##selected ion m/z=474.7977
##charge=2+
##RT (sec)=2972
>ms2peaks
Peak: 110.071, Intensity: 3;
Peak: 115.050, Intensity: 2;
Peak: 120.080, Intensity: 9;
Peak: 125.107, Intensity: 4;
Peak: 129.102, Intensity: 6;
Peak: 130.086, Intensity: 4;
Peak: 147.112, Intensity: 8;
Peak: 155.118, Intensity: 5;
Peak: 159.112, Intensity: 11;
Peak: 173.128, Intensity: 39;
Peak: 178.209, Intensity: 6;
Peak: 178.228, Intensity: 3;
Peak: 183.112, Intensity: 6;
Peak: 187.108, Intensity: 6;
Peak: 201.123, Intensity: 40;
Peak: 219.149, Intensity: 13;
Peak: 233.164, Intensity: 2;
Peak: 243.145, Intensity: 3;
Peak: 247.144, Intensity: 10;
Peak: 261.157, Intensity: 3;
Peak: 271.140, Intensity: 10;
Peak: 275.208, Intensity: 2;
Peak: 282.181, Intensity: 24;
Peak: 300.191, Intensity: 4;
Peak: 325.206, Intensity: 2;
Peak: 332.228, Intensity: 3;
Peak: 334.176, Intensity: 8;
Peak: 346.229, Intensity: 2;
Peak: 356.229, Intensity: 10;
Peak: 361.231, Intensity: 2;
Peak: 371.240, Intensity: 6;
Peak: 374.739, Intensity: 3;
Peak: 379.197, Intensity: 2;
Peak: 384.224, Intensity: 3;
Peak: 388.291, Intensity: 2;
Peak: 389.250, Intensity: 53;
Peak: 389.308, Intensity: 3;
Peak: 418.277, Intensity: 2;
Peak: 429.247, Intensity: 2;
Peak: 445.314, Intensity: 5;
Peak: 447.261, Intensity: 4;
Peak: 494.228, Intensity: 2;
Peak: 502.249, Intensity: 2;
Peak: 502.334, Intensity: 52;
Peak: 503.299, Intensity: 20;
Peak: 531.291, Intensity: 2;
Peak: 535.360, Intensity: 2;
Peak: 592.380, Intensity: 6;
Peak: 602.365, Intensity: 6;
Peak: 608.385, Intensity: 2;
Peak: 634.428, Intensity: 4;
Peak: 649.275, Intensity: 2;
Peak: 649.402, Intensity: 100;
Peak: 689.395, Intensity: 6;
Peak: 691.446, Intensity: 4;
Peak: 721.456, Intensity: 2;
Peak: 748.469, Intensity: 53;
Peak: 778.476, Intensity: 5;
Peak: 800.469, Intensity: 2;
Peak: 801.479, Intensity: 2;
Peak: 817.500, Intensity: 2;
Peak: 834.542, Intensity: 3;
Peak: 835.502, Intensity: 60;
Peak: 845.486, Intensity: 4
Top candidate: LSVFLK[GG]K
Conf.: high
Modifications: a diglycine remnant of ubiquitin on K6
Calculated monoisotopic mass: 947.5804 Da
Error: +0.5 ppm
Matched intensity: 83%
Backbone bonds with an ion: 6 of 6
From protein: E3 ubiquitin-protein ligase RNF213 (RNF213, Q63HN8)
Protein's organism: Homo sapiens
Neutral mass: 947.581 Da
Residues whose order the peaks leave open: none
Assignments: [(120.08, "imm(F)"), (129.10, "y1-H2O"), (130.09, "y1-NH3"), (147.11, "y1"), (159.11, "internal SV-CO"), (173.13, "a2"), (183.11, "b2-H2O"), (187.11, "internal SV"), (201.12, "b2"), (219.15, "internal VF-CO"), (233.16, "internal FL-CO"), (247.14, "internal VF"), (261.16, "internal FL"), (282.18, "b3-H2O"), (300.19, "b3"), (325.21, "y4²⁺"), (334.18, "internal SVF"), (356.23, "internal LK[GG]"), (371.24, "y2-H2O"), (374.74, "y5²⁺"), (389.25, "y2"), (429.25, "b4-H2O"), (447.26, "b4"), (502.33, "y3"), (503.30, "internal FLK[GG]"), (602.37, "internal VFLK[GG]"), (649.40, "y4"), (748.47, "y5"), (835.50, "y6")]

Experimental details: The material is from Homo sapiens. Recorded for this sample: strain: HEK293T; material: cells; genotype: mysterin wild type overexpression; extract: K-ε-GG ubiquitin remnant peptide enrichment. Digest: trypsin. Tandem mass spectra were obtained on Orbitrap Fusion Lumos by means of HCD fragmentation.